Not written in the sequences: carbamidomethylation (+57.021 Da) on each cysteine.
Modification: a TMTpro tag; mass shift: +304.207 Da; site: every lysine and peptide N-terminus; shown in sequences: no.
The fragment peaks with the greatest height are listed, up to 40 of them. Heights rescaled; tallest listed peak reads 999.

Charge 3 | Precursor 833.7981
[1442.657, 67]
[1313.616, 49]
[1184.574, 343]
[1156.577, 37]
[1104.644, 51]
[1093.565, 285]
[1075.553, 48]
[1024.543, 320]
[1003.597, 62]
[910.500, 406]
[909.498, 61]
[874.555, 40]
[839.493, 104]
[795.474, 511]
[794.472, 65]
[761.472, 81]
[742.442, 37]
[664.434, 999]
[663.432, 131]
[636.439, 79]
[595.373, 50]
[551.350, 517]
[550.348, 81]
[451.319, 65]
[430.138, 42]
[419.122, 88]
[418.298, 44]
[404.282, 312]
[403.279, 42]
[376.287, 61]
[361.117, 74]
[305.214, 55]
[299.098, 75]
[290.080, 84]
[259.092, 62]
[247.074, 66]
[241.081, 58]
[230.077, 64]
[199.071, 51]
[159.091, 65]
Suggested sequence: LLTELETPSWWPFGSK
Conf.: high, 90%
Alternatives: none close
Modified residues: only the fixed ones; Theoretical neutral mass: 2498.3706 Da; Matched intensity: 11%; Backbone bonds with an ion: 9 of 15
Ion assignments:
[1442.657, 67] ?
[1313.616, 49] ?
[1184.574, 343] ?
[1156.577, 37] ?
[1104.644, 51] b7
[1093.565, 285] ?
[1075.553, 48] ?
[1024.543, 320] ?
[1003.597, 62] b6
[910.500, 406] ?
[909.498, 61] ?
[874.555, 40] b5
[839.493, 104] y5
[795.474, 511] ?
[794.472, 65] ?
[761.472, 81] b4
[742.442, 37] y4
[664.434, 999] ?
[663.432, 131] ?
[636.439, 79] ?
[595.373, 50] y3
[551.350, 517] ?
[550.348, 81] ?
[451.319, 65] y1
[430.138, 42] ?
[419.122, 88] ?
[418.298, 44] b1
[404.282, 312] ?
[403.279, 42] ?
[376.287, 61] ?
[361.117, 74] ?
[305.214, 55] whole tag
[299.098, 75] ?
[290.080, 84] ?
[259.092, 62] ?
[247.074, 66] ?
[241.081, 58] ?
[230.077, 64] ?
[199.071, 51] ?
[159.091, 65] imm W

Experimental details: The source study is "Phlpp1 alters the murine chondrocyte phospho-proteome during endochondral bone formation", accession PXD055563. Species of origin: Mus musculus. Peptides were generated by digestion with trypsin. The measurements were made on Orbitrap Fusion Lumos.